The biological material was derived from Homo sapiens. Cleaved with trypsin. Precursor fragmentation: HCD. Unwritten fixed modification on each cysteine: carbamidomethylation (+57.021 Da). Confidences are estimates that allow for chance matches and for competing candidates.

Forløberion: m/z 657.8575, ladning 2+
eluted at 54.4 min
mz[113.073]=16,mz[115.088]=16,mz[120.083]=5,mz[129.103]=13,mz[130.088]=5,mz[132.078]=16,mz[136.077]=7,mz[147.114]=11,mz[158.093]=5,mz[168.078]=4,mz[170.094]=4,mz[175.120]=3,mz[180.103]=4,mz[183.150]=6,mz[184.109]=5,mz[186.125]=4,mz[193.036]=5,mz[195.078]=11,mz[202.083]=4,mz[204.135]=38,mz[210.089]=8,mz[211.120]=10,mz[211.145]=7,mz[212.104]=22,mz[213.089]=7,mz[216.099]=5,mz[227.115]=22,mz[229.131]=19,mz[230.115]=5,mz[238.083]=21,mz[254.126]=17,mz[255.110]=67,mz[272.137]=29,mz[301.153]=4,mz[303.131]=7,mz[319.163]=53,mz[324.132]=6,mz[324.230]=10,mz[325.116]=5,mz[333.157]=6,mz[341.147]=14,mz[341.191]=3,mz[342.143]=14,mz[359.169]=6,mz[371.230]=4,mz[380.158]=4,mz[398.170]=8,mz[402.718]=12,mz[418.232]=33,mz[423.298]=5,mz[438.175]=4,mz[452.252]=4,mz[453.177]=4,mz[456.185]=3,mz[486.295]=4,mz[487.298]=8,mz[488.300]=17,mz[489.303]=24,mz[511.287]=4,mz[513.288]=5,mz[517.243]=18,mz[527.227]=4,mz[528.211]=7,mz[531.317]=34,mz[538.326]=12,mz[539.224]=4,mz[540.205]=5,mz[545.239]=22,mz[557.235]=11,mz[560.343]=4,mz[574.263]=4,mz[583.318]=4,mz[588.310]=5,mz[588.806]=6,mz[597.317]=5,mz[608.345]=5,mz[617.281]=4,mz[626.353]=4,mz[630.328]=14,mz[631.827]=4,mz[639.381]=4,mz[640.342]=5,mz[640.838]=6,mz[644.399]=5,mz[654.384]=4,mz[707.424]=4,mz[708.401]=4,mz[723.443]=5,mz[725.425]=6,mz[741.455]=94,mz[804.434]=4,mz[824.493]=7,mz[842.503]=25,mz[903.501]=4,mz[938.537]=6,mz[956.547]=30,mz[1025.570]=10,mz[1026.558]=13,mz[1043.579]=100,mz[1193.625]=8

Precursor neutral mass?
Applying (m/z − 1.00728) × 2 yields 1313.700 Da.

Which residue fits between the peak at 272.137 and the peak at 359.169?
A gap of 87.032 fits serine (S), residue mass 87.032.

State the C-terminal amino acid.
That is lysine (K).

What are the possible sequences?
NR(+0.98)SNTPILVDGK (99%)

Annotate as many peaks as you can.
y1-H2O at 129.10, y1-NH3 at 130.09, y1 at 147.11, internal PI-CO at 183.15, y2-H2O at 186.13, internal SN at 202.08, y2 at 204.14, internal PI at 211.15, internal NT at 216.10, b2-H2O at 254.13, b2-NH3 at 255.11, b2 at 272.14, y3-H2O at 301.15, internal SNT at 303.13, y3 at 319.16, internal PIL at 324.23, b3-NH3 at 342.14, b3 at 359.17, y7(2+) at 371.23, y4 at 418.23, internal PILV at 423.30, b4-NH3 at 456.19, y10-H2O(2+) at 513.29, y5 at 531.32, internal PILVD at 538.33, b5-NH3 at 557.24, b5 at 574.26, y6 at 644.40, y7-H2O at 723.44, y7 at 741.46, y8-H2O at 824.49, y8 at 842.50, y9-H2O at 938.54, y9 at 956.55, y10-H2O at 1025.57, y10-NH3 at 1026.56, y10 at 1043.58

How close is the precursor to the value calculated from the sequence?
Calculated m/z: 657.8542; error: +5.0 ppm.

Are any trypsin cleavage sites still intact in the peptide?
Missed sites: 0.

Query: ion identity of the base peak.
It is y10 at m/z 1043.579: the last 10 residues (SNTPILVDGK), charge 1+.

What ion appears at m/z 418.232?
m/z: 418.232 | Ion: y4 | Description: the last 4 residues (VDGK), charge 1+